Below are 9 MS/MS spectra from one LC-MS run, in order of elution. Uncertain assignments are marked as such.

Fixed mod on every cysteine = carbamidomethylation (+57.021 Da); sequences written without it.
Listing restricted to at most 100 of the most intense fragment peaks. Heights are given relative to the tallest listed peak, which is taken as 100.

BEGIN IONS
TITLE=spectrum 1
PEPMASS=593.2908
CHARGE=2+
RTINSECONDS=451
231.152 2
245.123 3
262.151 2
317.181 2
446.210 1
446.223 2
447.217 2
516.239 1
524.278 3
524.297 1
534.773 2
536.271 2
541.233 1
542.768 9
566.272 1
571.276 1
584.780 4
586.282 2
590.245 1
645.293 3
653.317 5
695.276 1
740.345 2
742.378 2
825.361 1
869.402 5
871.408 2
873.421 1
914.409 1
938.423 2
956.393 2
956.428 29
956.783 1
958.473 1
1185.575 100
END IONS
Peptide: TKSESEYVSR - 99%
Formula: C49H80N14O20; Explained intensity: 84%; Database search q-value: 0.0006
Fragment ions: y2-NH3 = 245.123; y2 = 262.151; b3 = 317.181; b4 = 446.223; b5-NH3 = 516.239; y4 = 524.278; y9(2+) = 542.768; precursor-NH3(2+) = 584.780; y5 = 653.317; y6 = 740.345; b7 = 825.361; y7 = 869.402; y8-H2O = 938.423; y8 = 956.428; precursor = 1185.575

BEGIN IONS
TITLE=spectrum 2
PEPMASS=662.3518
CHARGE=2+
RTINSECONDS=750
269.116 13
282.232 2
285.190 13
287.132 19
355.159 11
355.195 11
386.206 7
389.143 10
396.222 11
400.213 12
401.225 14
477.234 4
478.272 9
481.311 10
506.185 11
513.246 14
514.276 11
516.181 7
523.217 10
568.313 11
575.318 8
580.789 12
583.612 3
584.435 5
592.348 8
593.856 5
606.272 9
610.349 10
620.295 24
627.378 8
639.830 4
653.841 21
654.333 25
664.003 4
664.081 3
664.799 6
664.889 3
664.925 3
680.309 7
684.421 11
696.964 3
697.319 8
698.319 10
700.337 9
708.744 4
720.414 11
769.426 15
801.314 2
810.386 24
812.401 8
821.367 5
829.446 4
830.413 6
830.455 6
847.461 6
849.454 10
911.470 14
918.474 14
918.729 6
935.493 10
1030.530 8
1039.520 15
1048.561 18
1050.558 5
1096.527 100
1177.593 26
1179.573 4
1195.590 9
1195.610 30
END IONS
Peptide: KVGQTLGYSNEK - 99%
Formula: C57H94N16O20; Explained intensity: 40%; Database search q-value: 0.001
Fragment ions: b3 = 285.190; int. VGQT = 386.206; b4-NH3 = 396.222; y4 = 477.234; b11-NH3(2+) = 580.789; b6-NH3 = 610.349; b6 = 627.378; precursor-NH3(2+) = 653.841; y6 = 697.319; y7 = 810.386; b8-H2O = 829.446; b8-NH3 = 830.455; b8 = 847.461; b10-H2O = 1030.530; y9 = 1039.520; b10 = 1048.561; y10 = 1096.527; b11 = 1177.593; y11 = 1195.590

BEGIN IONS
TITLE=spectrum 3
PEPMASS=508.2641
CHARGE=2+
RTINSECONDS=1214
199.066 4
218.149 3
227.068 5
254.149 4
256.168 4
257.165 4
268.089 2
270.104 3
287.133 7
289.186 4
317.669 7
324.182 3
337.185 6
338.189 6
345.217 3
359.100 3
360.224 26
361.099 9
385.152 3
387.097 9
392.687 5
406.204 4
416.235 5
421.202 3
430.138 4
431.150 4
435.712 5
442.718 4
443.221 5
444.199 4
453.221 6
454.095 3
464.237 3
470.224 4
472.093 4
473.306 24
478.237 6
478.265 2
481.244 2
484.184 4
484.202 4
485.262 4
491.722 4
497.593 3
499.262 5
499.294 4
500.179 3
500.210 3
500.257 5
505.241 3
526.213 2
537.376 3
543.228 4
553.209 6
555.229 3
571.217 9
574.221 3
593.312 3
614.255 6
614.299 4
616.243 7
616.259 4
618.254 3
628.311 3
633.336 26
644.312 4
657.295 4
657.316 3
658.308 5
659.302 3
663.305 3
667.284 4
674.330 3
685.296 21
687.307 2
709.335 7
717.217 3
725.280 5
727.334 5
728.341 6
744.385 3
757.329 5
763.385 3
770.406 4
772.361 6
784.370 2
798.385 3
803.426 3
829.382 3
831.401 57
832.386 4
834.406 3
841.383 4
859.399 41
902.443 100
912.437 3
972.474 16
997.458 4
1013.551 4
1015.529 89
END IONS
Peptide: LAS[-18.0106]ECLAAAK - 50%; alternatively LASE[-18.0106]CLAAAK - 35%
Fragment ions (first sequence): y2 = 218.149; b3 = 254.149; y3 = 289.186; int. S[-18.0106]EC = 359.100; y4 = 360.224; int. AS[-18.0106]EC = 430.138; y9-H2O(2+) = 442.718; y9-H2O(2+) 13C = 443.221; y5 = 473.306; precursor-H2O(2+) = 499.262; b5 = 543.228; y6 = 633.336; b7-H2O = 709.335; b7 = 727.334; b8 = 798.385; y8 = 831.401; y9 = 902.443

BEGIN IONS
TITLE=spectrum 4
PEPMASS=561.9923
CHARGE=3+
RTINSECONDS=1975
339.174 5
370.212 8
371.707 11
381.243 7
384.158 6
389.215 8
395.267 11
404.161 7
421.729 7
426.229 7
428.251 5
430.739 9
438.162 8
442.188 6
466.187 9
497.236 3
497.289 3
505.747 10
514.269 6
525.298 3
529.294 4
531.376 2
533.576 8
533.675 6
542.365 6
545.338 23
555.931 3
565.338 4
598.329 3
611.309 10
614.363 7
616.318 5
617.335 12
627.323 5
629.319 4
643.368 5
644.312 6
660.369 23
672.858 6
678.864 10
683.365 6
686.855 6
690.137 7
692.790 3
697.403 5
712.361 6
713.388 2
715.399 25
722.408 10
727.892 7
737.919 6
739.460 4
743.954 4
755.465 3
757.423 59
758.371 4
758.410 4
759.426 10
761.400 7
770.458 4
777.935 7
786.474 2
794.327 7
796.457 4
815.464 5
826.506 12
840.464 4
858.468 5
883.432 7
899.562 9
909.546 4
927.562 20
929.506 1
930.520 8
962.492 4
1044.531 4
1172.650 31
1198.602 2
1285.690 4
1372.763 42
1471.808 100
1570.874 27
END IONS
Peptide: IVVSIKDATPN[+0.9840]GNVKK - 95%
Formula: C74H130N20O24; Explained intensity: 51%; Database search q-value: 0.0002
Fragment ions: b4-H2O = 381.243; int. IKDA = 428.251; y5 = 545.338; y12(2+) = 643.368; y6 = 660.369; y14-NH3(2+) = 727.892; b7 = 755.465; y7 = 757.423; b8 = 826.506; y8-H2O = 840.464; y8 = 858.468; a9 = 899.562; b9-H2O = 909.546; b9 = 927.562; y9 = 929.506; y10 = 1044.531; y11 = 1172.650; y12 = 1285.690; y13 = 1372.763; y14 = 1471.808; y15 = 1570.874

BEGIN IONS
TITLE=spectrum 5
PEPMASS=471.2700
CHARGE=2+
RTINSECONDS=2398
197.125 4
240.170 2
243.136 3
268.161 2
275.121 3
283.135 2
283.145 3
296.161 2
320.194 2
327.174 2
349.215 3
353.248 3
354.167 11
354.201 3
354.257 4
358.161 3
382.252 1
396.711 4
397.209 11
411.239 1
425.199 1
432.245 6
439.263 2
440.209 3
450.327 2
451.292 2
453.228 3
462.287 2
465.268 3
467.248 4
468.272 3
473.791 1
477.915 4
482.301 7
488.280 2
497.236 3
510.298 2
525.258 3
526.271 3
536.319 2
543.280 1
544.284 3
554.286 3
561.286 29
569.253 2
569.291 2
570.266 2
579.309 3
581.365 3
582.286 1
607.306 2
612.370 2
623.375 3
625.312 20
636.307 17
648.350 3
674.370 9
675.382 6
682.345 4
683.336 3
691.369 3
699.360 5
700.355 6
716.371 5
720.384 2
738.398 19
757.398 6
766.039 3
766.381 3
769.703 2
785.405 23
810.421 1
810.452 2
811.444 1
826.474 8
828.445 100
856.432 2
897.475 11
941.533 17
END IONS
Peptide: IAT[-18.0106]LEIDGK - 90%
Formula: C42H72N10O14; Explained intensity: 46%; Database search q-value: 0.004
Fragment ions: a3 = 240.170; b3 = 268.161; int. EID = 358.161; int. AT[-18.0106]LE = 397.209; y4 = 432.245; b5 = 510.298; y5-H2O = 543.280; y5 = 561.286; b6 = 623.375; y6 = 674.370; b7-H2O = 720.384; b7 = 738.398; y7 = 757.398; y8-H2O = 810.421; y8 = 828.445; precursor = 941.533

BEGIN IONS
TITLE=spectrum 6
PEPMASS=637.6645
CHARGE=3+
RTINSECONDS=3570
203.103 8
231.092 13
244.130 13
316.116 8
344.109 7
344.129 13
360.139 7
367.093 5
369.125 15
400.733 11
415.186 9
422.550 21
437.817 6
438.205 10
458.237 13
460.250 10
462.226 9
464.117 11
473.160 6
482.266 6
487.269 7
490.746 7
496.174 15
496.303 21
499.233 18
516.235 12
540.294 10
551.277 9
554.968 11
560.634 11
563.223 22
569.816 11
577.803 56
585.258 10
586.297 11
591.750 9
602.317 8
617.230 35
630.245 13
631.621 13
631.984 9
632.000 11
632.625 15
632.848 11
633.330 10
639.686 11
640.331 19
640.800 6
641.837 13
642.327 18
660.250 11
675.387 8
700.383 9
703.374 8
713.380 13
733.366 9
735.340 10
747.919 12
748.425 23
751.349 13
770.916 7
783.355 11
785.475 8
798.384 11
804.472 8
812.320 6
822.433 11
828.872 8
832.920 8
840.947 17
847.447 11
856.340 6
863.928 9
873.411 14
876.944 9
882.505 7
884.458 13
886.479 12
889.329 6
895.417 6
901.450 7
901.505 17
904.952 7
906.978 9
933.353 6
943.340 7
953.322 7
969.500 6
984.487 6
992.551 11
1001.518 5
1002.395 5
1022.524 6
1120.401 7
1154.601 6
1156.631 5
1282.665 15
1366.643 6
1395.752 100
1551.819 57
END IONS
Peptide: TEQ[+0.9840]GVIQGLTSHYAHLR - 98%
Formula: C83H131N25O27; Explained intensity: 33%; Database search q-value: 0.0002
Fragment ions: a2 = 203.103; int. EQ[+0.9840]G = 316.116; b3 = 360.139; int. EQ[+0.9840]GV = 415.186; y4 = 496.303; b5 = 516.235; y9-H2O(2+) = 540.294; y10(2+) = 577.803; precursor-NH3(3+) = 631.984; y11-NH3(2+) = 633.330; y11(2+) = 641.837; y5-NH3 = 642.327; b14-NH3(2+) = 735.340; y13(2+) = 747.919; y15(2+) = 840.947; y8 = 984.487; y10 = 1154.601; y11 = 1282.665; y12 = 1395.752; y14 = 1551.819

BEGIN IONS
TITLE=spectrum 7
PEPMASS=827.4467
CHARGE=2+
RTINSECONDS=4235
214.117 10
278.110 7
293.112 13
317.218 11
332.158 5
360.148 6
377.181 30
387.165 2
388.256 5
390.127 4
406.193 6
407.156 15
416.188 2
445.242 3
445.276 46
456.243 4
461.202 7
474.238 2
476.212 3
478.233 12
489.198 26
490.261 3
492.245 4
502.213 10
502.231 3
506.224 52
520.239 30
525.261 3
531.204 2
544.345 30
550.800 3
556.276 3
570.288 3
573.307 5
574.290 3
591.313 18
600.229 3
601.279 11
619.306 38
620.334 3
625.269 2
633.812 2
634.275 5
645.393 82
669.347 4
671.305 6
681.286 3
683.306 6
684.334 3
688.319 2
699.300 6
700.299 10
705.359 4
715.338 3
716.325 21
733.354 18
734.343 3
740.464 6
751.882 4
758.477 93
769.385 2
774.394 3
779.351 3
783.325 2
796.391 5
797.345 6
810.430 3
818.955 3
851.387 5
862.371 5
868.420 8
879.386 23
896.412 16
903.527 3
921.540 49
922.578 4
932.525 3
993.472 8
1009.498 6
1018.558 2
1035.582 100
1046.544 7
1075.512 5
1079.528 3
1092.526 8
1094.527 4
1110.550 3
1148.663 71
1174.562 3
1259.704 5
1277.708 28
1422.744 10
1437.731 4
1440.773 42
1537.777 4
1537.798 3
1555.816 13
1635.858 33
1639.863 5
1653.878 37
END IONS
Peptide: VNYELNYLTVGAVAK - 99%
Formula: C76H120N18O23; Explained intensity: 76%; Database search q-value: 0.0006
Fragment ions: b2 = 214.117; int. YE = 293.112; y3 = 317.218; b3 = 377.181; y4 = 388.256; int. NYE = 407.156; y5 = 445.276; a4 = 478.233; b4-NH3 = 489.198; int. NYLT = 492.245; b4 = 506.224; int. NYEL = 520.239; y6 = 544.345; a5 = 591.313; b5 = 619.306; y7 = 645.393; a6 = 705.359; b6-H2O = 715.338; b6-NH3 = 716.325; b6 = 733.354; y8-H2O = 740.464; y8 = 758.477; a7 = 868.420; b7-NH3 = 879.386; b7 = 896.412; y9-H2O = 903.527; y9 = 921.540; b8 = 1009.498; y10-NH3 = 1018.558; y10 = 1035.582; b9-H2O = 1092.526; b9 = 1110.550; y11 = 1148.663; y12-H2O = 1259.704; y12 = 1277.708; y13 = 1440.773; y14-NH3 = 1537.798; precursor = 1653.878

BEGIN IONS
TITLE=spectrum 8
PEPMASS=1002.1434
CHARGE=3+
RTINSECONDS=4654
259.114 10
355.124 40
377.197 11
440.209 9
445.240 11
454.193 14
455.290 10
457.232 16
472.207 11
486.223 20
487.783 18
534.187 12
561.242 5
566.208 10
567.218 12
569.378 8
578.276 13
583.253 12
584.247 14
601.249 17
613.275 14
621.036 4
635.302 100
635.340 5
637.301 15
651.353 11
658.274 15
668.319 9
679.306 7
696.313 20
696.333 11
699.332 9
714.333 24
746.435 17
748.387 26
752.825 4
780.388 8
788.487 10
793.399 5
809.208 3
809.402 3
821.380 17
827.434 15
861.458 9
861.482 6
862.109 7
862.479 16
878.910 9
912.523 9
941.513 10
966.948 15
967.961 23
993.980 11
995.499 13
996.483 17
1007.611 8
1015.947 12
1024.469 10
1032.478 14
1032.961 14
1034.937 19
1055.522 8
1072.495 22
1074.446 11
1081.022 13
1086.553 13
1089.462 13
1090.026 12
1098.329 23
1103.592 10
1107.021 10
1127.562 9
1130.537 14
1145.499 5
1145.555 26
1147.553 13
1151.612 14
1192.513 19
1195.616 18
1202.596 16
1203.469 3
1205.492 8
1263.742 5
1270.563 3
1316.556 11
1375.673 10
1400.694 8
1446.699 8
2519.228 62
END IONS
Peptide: EQDIDLIIMGSHGSSGMEELLIGSNTEK at M+1 - 50%
Fragment ions: b3-H2O = 355.124; y3 = 377.197; int. IDLI = 455.290; int. DIDL = 457.232; int. QDID = 472.207; b4 = 486.223; y9(2+) = 487.783; y5-NH3 = 561.242; y5 = 578.276; b5 = 601.249; y6 = 635.302; b12-NH3(2+) = 668.319; b6-H2O = 696.313; b13-H2O(2+) = 696.333; b6 = 714.333; y7 = 748.387; b7-H2O = 809.402; y8 = 861.458; y19(2+) = 966.948; y20(2+) = 1032.478; y10-NH3 = 1086.553; y10 = 1103.592; y22(2+) = 1145.555

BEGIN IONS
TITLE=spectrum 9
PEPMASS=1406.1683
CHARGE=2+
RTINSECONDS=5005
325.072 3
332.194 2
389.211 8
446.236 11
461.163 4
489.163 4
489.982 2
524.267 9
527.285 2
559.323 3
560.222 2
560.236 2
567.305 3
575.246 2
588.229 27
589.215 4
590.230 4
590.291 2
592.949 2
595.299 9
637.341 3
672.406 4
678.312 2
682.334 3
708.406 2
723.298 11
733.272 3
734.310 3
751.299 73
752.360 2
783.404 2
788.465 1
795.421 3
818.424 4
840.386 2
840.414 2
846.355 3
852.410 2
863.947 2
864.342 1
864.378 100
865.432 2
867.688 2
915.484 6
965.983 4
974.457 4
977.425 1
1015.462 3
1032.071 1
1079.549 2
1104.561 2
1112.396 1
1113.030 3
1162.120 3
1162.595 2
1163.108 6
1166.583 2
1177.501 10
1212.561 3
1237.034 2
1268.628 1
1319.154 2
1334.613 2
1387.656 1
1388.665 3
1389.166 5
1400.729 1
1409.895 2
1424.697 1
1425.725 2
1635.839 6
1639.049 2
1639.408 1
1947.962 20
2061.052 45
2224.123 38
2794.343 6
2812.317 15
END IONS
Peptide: [-18.0106]-EDDFVYLPTDPLASTSYENILGGNAK - 40%
Fragment ions: y3 = 332.194; y4 = 389.211; y5 = 446.236; b4 = 489.163; y6 = 559.323; a5 = 560.236; b5 = 588.229; y7 = 672.406; a6 = 723.298; b6-H2O = 733.272; b6 = 751.299; b7-H2O = 846.355; b7 = 864.378; y9 = 915.484; y19-NH3(2+) = 965.983; b10 = 1177.501; b12 = 1387.656; y14 = 1424.697; y19 = 1947.962; y20 = 2061.052; y21 = 2224.123

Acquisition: This sample is of Flavobacterium johnsoniae origin. Conditions of this sample: medium: CYE medium. Digestion of the proteins employed trypsin. Instrument of acquisition: timsTOF Pro.